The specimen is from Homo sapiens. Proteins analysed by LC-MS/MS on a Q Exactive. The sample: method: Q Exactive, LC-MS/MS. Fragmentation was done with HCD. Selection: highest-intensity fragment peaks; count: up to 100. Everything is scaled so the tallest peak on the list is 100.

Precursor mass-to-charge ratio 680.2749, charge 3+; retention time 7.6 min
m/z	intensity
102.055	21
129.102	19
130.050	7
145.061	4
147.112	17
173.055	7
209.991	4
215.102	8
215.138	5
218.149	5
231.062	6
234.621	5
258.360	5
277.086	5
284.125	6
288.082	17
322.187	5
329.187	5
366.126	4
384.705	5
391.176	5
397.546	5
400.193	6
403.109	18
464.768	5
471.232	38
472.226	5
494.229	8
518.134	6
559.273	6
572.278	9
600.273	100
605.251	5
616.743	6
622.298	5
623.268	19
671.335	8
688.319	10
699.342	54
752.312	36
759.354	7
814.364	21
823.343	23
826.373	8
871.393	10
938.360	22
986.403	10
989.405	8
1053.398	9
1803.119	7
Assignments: Imm-E (102.055), y1-H2O (129.102), internal DG-CO (145.061), y1 (147.112), internal DG (173.055), internal VD (215.102), y2 (218.149), internal DD (231.062), internal EM[Oxidation] (277.086), internal DGD (288.082), y3-H2O (329.187), b3 (400.193), internal DGDD (403.109), b4 (471.232), y4 (494.229), y5-CH4SO (559.273), a5 (572.278), b5 (600.273), y5-H2O (605.251), y5 (623.268), b6 (699.342), y6 (752.312), y7-CH4SO (759.354), b7 (814.364), y7 (823.343), b8 (871.393), y8 (938.360), b9 (986.403), y9-CH4SO (989.405), y9 (1053.398)
Best candidate: RENAEVDGDDDAEEM[Oxidation]EAK
Match probability: 0.99
Modified residues: oxidation on M15
Bond coverage: 14 of 17
Precursor neutral mass: 2037.803 Da
Order not shown by the fragments: R1-N3, M15-E16